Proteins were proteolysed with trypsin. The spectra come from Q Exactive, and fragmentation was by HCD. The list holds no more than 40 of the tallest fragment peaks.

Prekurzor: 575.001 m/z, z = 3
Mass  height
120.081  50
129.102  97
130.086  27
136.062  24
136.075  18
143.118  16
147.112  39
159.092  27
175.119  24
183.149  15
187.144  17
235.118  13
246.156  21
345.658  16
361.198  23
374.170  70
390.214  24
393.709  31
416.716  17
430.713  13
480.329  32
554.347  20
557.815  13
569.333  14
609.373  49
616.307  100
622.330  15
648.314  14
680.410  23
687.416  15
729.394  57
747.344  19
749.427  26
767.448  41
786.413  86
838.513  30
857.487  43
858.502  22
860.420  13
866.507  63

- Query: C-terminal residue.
  K, that is, lysine.

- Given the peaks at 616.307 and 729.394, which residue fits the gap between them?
  For a gap of 113.087, the match is leucine or isoleucine (L/I), with residue mass 113.084.

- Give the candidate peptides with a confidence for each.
  RIPIEASVKLPEGWK
Match confidence: 99%

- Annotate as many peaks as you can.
  129.102 y1-H2O | 130.086 y1-NH3 | 147.112 y1 | 159.092 immonium W | 175.119 b3-H2O++ | 390.214 y3 | 480.329 b4 | 554.347 b10++ | 557.815 y10++ | 609.373 b5 | 616.307 y5 | 622.330 y11++ | 680.410 b6 | 729.394 y6 | 749.427 b7-H2O | 767.448 b7 | 838.513 a8 | 857.487 y7 | 866.507 b8

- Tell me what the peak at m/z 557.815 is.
  Ion: y10++. m/z: 557.815. Corresponds to the last 10 residues (ASVKLPEGWK), charge 2+.

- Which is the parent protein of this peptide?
  M61 glycyl aminopeptidase (CCNA_03146, A0A0H3CCH2), residues 183 to 197.